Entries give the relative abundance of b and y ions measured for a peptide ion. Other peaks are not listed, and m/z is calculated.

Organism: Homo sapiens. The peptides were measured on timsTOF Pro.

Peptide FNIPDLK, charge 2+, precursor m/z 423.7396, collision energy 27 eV
```text
Mz = 260.197 h = 100 assignment = y2
Mz = 262.119 h = 67 assignment = b2
Mz = 375.224 h = 47 assignment = y3
Mz = 472.277 h = 91 assignment = y4
Mz = 585.361 h = 83 assignment = y5
Mz = 699.404 h = 61 assignment = y6
```

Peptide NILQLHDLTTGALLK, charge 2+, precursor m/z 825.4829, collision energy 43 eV
```text
Mz = 228.134 h = 58 assignment = b2
Mz = 260.197 h = 34 assignment = y2
Mz = 341.218 h = 88 assignment = b3
Mz = 373.281 h = 42 assignment = y3
Mz = 444.318 h = 72 assignment = y4
Mz = 469.277 h = 32 assignment = b4
Mz = 501.340 h = 100 assignment = y5
Mz = 582.361 h = 87 assignment = b5
Mz = 602.387 h = 25 assignment = y6
Mz = 703.435 h = 40 assignment = y7
Mz = 719.420 h = 45 assignment = b6
Mz = 816.519 h = 45 assignment = y8
Mz = 834.447 h = 25 assignment = b7
Mz = 931.546 h = 59 assignment = y9
Mz = 947.531 h = 39 assignment = b8
Mz = 1048.579 h = 43 assignment = b9
Mz = 1068.605 h = 27 assignment = y10
Mz = 1149.626 h = 43 assignment = b10
Mz = 1181.689 h = 62 assignment = y11
Mz = 1206.648 h = 58 assignment = b11
Mz = 1277.685 h = 46 assignment = b12
Mz = 1309.747 h = 26 assignment = y12
Mz = 1390.769 h = 33 assignment = b13
Mz = 1422.832 h = 35 assignment = y13
Mz = 1503.853 h = 18 assignment = b14
```

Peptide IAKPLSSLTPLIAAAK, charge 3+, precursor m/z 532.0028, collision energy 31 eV
```text
Mz = 218.150 h = 61 assignment = y2
Mz = 342.226 h = 100 assignment = y7^2+
Mz = 360.224 h = 78 assignment = y4
Mz = 392.750 h = 97 assignment = y8^2+
Mz = 473.308 h = 46 assignment = y5
Mz = 586.392 h = 62 assignment = y6
Mz = 610.392 h = 55 assignment = b6
Mz = 641.392 h = 72 assignment = y13^2+
Mz = 683.445 h = 76 assignment = y7
Mz = 697.424 h = 54 assignment = b7
Mz = 784.493 h = 68 assignment = y8
Mz = 810.508 h = 59 assignment = b8
Mz = 911.556 h = 55 assignment = b9
```

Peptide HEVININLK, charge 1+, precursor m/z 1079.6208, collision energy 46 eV
```text
Mz = 366.177 h = 76 assignment = b3
Mz = 487.324 h = 100 assignment = y4
Mz = 601.367 h = 64 assignment = y5
Mz = 706.388 h = 53 assignment = b6
Mz = 820.431 h = 50 assignment = b7
Mz = 933.515 h = 80 assignment = b8
```

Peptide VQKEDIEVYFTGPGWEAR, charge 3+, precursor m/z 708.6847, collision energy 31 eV
```text
Mz = 228.134 h = 42 assignment = b2
Mz = 471.251 h = 100 assignment = b8^2+
Mz = 618.299 h = 63 assignment = y5
Mz = 713.383 h = 66 assignment = b6
Mz = 715.352 h = 38 assignment = y6
Mz = 772.374 h = 51 assignment = y7
Mz = 820.391 h = 62 assignment = y14^2+
Mz = 842.425 h = 48 assignment = b7
Mz = 873.421 h = 54 assignment = y8
Mz = 1020.490 h = 29 assignment = y9
Mz = 1104.557 h = 42 assignment = b9
Mz = 1282.621 h = 46 assignment = y11
Mz = 1352.673 h = 26 assignment = b11
```

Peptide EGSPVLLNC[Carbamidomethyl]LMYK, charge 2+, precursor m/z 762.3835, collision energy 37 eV
```text
Mz = 310.176 h = 44 assignment = y2
Mz = 371.156 h = 64 assignment = b4
Mz = 441.217 h = 41 assignment = y3
Mz = 470.225 h = 26 assignment = b5
Mz = 554.301 h = 53 assignment = y4
Mz = 583.309 h = 38 assignment = b6
Mz = 696.393 h = 33 assignment = b7
Mz = 714.331 h = 25 assignment = y5
Mz = 828.374 h = 36 assignment = y6
Mz = 941.458 h = 57 assignment = y7
Mz = 970.466 h = 69 assignment = b9
Mz = 1054.542 h = 100 assignment = y8
Mz = 1153.611 h = 29 assignment = y9
Mz = 1250.664 h = 20 assignment = y10
```

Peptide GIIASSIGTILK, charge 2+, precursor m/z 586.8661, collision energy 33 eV
```text
Mz = 284.197 h = 65 assignment = b3
Mz = 474.329 h = 49 assignment = y4
Mz = 531.350 h = 97 assignment = y5
Mz = 644.434 h = 100 assignment = y6
Mz = 731.466 h = 83 assignment = y7
Mz = 818.498 h = 7 assignment = y8
Mz = 889.535 h = 82 assignment = y9
Mz = 1002.619 h = 33 assignment = y10
```

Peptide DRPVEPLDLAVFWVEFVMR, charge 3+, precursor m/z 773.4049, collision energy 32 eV
```text
Mz = 405.228 h = 75 assignment = y3
Mz = 552.296 h = 100 assignment = y4
Mz = 597.299 h = 77 assignment = b5
Mz = 603.330 h = 73 assignment = b11^2+
Mz = 681.339 h = 80 assignment = y5
Mz = 780.407 h = 54 assignment = y6
Mz = 922.463 h = 45 assignment = b8
Mz = 966.487 h = 65 assignment = y7
Mz = 1106.584 h = 37 assignment = b10
Mz = 1113.555 h = 73 assignment = y8
Mz = 1205.652 h = 59 assignment = b11
```

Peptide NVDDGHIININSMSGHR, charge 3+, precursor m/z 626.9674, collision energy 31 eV
```text
Mz = 369.199 h = 32 assignment = y3
Mz = 376.172 h = 36 assignment = b7^2+
Mz = 394.677 h = 43 assignment = y7^2+
Mz = 432.714 h = 36 assignment = b8^2+
Mz = 451.219 h = 45 assignment = y8^2+
Mz = 456.231 h = 58 assignment = y4
Mz = 489.736 h = 35 assignment = b9^2+
Mz = 501.194 h = 20 assignment = b5
Mz = 508.241 h = 32 assignment = y9^2+
Mz = 546.278 h = 35 assignment = b10^2+
Mz = 587.272 h = 60 assignment = y5
Mz = 603.299 h = 19 assignment = b11^2+
Mz = 621.325 h = 15 assignment = y11^2+
Mz = 638.253 h = 23 assignment = b6
Mz = 646.815 h = 23 assignment = b12^2+
Mz = 674.304 h = 100 assignment = y6
Mz = 689.854 h = 24 assignment = y12^2+
Mz = 751.337 h = 60 assignment = b7
Mz = 775.878 h = 29 assignment = y14^2+
Mz = 788.347 h = 74 assignment = y7
Mz = 833.392 h = 37 assignment = y15^2+
Mz = 864.421 h = 14 assignment = b8
Mz = 882.926 h = 17 assignment = y16^2+
Mz = 901.431 h = 21 assignment = y8
Mz = 978.464 h = 58 assignment = b9
Mz = 1015.474 h = 29 assignment = y9
Mz = 1091.548 h = 32 assignment = b10
Mz = 1128.558 h = 19 assignment = y10
Mz = 1241.642 h = 11 assignment = y11
```

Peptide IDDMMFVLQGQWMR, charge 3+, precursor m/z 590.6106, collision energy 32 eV
```text
Mz = 344.145 h = 95 assignment = b3
Mz = 475.186 h = 60 assignment = b4
Mz = 492.239 h = 68 assignment = y3
Mz = 606.226 h = 56 assignment = b5
Mz = 620.297 h = 59 assignment = y4
Mz = 677.319 h = 100 assignment = y5
Mz = 753.295 h = 79 assignment = b6
Mz = 805.377 h = 92 assignment = y6
Mz = 852.363 h = 79 assignment = b7
Mz = 918.461 h = 89 assignment = y7
Mz = 1017.530 h = 99 assignment = y8
Mz = 1164.598 h = 73 assignment = y9
```

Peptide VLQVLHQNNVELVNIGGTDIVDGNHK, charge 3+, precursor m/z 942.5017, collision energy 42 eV
```text
Mz = 341.218 h = 74 assignment = b3
Mz = 455.236 h = 53 assignment = y4
Mz = 523.791 h = 84 assignment = b9^2+
Mz = 553.371 h = 74 assignment = b5
Mz = 573.325 h = 68 assignment = b10^2+
Mz = 637.846 h = 76 assignment = b11^2+
Mz = 669.331 h = 37 assignment = y6
Mz = 670.334 h = 88 assignment = y13^2+
Mz = 690.430 h = 37 assignment = b6
Mz = 694.388 h = 100 assignment = b12^2+
Mz = 743.922 h = 56 assignment = b13^2+
Mz = 776.410 h = 17 assignment = y15^2+
Mz = 782.416 h = 39 assignment = y7
Mz = 800.944 h = 73 assignment = b14^2+
Mz = 818.488 h = 36 assignment = b7
Mz = 857.486 h = 60 assignment = b15^2+
Mz = 890.465 h = 33 assignment = y17^2+
Mz = 897.442 h = 76 assignment = y8
Mz = 932.531 h = 40 assignment = b8
Mz = 947.487 h = 83 assignment = y18^2+
Mz = 998.490 h = 33 assignment = y9
Mz = 1022.545 h = 61 assignment = b19^2+
Mz = 1046.574 h = 71 assignment = b9
Mz = 1055.512 h = 48 assignment = y10
Mz = 1112.533 h = 65 assignment = y11
Mz = 1145.643 h = 55 assignment = b10
Mz = 1225.617 h = 50 assignment = y12
Mz = 1271.667 h = 37 assignment = b24^2+
Mz = 1274.685 h = 37 assignment = b11
Mz = 1339.660 h = 52 assignment = y13
Mz = 1438.729 h = 19 assignment = y14
Mz = 1486.838 h = 6 assignment = b13
```